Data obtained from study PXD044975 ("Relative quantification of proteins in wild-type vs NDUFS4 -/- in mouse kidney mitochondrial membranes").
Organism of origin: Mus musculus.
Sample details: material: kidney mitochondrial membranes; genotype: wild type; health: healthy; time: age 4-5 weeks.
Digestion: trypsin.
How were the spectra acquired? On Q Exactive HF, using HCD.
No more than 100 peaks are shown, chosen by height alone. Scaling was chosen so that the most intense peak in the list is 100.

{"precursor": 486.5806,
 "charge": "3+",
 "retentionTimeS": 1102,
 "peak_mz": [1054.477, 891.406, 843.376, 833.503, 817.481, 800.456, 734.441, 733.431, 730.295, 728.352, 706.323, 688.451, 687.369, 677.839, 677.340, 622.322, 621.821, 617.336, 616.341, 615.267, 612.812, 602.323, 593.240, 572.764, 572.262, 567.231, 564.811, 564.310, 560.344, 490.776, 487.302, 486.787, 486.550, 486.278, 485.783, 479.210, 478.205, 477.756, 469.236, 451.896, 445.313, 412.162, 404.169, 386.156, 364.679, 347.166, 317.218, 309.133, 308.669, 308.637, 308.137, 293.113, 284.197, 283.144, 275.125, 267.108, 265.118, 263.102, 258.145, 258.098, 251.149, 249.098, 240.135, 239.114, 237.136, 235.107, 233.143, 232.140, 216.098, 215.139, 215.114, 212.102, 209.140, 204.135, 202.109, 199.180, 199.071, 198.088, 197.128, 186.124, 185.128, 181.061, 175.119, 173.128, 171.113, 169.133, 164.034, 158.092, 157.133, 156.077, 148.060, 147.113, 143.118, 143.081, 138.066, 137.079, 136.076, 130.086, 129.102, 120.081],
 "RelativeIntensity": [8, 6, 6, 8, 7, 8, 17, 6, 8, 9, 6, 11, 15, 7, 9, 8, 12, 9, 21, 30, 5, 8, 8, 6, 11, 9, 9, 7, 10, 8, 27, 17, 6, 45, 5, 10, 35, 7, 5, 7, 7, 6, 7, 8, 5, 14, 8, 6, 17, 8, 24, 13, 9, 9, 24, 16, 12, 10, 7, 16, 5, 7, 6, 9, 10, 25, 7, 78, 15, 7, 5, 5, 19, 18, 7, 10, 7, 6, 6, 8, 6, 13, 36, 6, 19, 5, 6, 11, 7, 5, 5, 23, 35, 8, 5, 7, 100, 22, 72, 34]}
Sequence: SQDFYEKDKLGK
Confidence: 0.99
Other possibilities: none
Mods: none
Molecular formula: C65H100N16O22
Calculated mass: 1456.7198 Da
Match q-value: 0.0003
Protein match: NADH dehydrogenase [ubiquinone] 1 alpha subcomplex assembly factor 2 (Ndufaf2, Q59J78)
Measured neutral mass: 1456.720 Da
Order not shown by the fragments: S1-Q2, E6-K7
Ion assignments: 120.081 imm F; 129.102 y1-H2O+; 130.086 y1-NH3+; 136.076 imm Y; 137.079 imm Y isotope; 147.113 y1+; 186.124 y2-H2O+; 198.088 b2-H2O+; 199.071 b2-NH3+; 204.135 y2+; 216.098 b2+; 317.218 y3+; 445.313 y4+; 490.776 y8++; 560.344 y5+; 564.310 y9++; 564.811 y9++ isotope; 612.812 y10-H2O++; 621.821 y10++; 622.322 y10++ isotope; 677.340 y11-NH3++; 677.839 y11-NH3++ isotope; 800.456 y7-NH3+; 817.481 y7+
Probably co-isolated: HHEYYLHMDGR [z=3] - 175.119 y1+; 232.140 y2+; 275.125 b2+; 347.166 y3+; 404.169 b3+; 478.205 y4+; 567.231 b4+; 615.267 y5+; 728.352 y6+; 730.295 b5+; 843.376 b6+; 1054.477 y8+